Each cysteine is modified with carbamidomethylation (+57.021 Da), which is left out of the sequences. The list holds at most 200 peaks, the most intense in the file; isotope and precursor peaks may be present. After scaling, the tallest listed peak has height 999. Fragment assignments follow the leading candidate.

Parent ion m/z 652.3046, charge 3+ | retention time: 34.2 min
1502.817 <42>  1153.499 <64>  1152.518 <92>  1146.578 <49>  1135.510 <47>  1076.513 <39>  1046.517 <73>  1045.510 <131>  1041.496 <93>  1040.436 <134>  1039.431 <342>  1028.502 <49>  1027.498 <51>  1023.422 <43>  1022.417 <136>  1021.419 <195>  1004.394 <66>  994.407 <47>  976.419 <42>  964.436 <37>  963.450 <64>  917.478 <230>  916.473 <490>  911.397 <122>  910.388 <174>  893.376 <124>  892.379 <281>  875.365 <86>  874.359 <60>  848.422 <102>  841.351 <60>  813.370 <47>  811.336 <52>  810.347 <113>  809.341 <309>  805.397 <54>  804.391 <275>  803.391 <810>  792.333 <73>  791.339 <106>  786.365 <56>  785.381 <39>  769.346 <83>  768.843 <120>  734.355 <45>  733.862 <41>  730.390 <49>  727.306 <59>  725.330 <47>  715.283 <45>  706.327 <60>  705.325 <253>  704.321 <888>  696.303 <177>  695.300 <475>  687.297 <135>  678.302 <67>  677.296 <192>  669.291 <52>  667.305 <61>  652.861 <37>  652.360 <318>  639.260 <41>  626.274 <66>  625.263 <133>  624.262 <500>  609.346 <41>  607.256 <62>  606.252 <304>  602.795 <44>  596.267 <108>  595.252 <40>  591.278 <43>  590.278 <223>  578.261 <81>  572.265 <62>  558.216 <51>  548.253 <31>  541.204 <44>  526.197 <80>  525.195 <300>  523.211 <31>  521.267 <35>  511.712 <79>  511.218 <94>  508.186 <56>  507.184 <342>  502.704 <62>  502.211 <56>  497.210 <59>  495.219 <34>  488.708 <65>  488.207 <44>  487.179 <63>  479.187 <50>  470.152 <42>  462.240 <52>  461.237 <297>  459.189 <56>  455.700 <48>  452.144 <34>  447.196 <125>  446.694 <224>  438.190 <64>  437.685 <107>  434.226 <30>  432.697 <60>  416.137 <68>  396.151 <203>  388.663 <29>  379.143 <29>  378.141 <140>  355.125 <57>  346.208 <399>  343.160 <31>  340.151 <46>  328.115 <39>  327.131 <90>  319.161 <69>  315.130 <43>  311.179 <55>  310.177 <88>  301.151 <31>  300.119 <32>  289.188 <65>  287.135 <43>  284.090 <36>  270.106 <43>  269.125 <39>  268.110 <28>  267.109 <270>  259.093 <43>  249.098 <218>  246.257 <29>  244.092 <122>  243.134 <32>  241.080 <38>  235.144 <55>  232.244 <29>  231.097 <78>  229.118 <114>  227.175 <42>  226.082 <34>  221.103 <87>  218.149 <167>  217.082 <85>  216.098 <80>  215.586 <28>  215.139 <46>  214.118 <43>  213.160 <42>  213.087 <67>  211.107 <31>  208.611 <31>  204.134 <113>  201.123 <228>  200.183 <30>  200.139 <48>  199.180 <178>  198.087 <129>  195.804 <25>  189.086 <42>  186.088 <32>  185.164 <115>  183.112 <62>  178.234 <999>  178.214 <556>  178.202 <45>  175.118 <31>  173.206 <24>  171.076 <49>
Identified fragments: y2 +AK at 218.149 | y3 +A at 289.188 | y4 +G at 346.208 | y5 +N(+0.98) at 461.237 | y6 +E at 590.278 | y7 +N at 704.321 | y8 +V at 803.391 | y9 +L at 916.473 | y10 +E at 1045.510 | b2 +EH at 267.109 | b3 +E at 396.151 | b4 +E at 525.195 | b5 +V at 624.262 | b6 +A at 695.300 | b7 +N at 809.341 | b8 +T at 910.388 | b8++ at 455.700 | b9 +E at 1039.431 | b10 +L at 1152.518 | y2-H2O at 200.139 | y2-NH3 at 201.123 | y6-H2O at 572.265 | y7-NH3 at 687.297 | y8-H2O at 785.381 | y8-NH3 at 786.365 | y10-H2O at 1027.498 | b2-H2O at 249.098 | b3-H2O at 378.141 | b4-H2O at 507.184 | b5-H2O at 606.252 | b7-H2O at 791.339 | b8-H2O at 892.379 | b8-H2O++ at 446.694 | b9-H2O at 1021.419 | b9-H2O++ at 511.218 | b9-NH3++ at 511.712 | a5 at 596.267 | a6 at 667.305 | LV-CO internal at 185.164 | AN internal at 186.088 | NT-H2O internal at 198.087 | EV-H2O internal at 211.107 | TE-H2O internal at 213.087 | LV internal at 213.160 | VN internal at 214.118 | EL-CO internal at 215.139 | NT internal at 216.098 | NE-H2O internal at 226.082 | EV internal at 229.118 | TE internal at 231.097 | EE-H2O internal at 241.080 | EL internal at 243.134 | NE internal at 244.092 | EE internal at 259.093 | ANT-H2O internal at 269.125 | ANT internal at 287.135 | N(+0.98)GAA internal at 315.130 | VNE internal at 343.160 | HEEV internal at 495.219 | b2 iso1 at 268.110 | b3-H2O iso1 at 379.143 | b8-H2O++ iso1 at 447.196 | y5 iso1 at 462.240 | b4-H2O iso1 at 508.186 | b4 iso1 at 526.197 | y6 iso1 at 591.278 | b5-H2O iso1 at 607.256 | b5 iso1 at 625.263 | b6 iso1 at 696.303 | y7 iso1 at 705.325 | y7 iso2 at 706.327 | y8 iso1 at 804.391 | y8 iso2 at 805.397 | b7 iso1 at 810.347 | b8-H2O iso1 at 893.376 | b8 iso1 at 911.397 | y9 iso1 at 917.478 | b9-H2O iso1 at 1022.417 | b9-H2O iso2 at 1023.422 | y10-H2O iso1 at 1028.502 | b9 iso1 at 1040.436 | y10 iso1 at 1046.517
First choice: EHEEVANTELVNEN(+0.98)GAAK (99%)
Modifications: deamidation on N14 | Chemical formula: C80H127N23O34 | Theoretical neutral mass: 1953.8916 Da | Explained intensity: 65% | Bonds covered: 15 of 17 | Precursor neutral mass: 1953.892 Da | Order not fixed by the main ion series: E1-H2, A17-K18

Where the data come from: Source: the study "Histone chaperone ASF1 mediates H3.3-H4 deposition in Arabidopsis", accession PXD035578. Organism: Arabidopsis thaliana. Co-immunoprecipitation of epitope-tagged ASF1 from young inflorescences; urea digestion with Lys-C and trypsin; C18 desalting; 140 min nano-LC gradient on an in-house ReproSil C18 column; Orbitrap Fusion/Lumos MS/MS. The sample: strain: Col-0; method: IP-MS, 140 min gradient, Orbitrap. The peptides come from proteins digested with trypsin. The fragmentation method was HCD.